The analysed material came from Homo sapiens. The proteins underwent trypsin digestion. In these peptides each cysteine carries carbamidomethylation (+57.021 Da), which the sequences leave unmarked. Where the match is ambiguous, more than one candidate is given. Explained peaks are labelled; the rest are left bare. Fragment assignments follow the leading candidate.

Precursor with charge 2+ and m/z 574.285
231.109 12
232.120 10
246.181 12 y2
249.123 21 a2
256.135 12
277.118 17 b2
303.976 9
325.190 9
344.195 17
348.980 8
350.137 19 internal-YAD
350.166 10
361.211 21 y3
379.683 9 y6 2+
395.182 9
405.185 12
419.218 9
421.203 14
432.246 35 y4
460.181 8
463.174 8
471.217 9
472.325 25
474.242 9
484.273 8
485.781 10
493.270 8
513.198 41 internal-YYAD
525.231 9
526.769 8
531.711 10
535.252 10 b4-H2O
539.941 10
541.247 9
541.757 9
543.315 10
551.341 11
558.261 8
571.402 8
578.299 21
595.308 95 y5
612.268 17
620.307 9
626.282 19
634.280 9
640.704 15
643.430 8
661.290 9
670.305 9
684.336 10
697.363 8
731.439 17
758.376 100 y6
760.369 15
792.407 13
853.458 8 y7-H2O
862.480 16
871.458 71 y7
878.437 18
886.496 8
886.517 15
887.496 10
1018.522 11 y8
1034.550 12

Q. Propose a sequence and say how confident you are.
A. EFIYYADVK (confidence 0.99)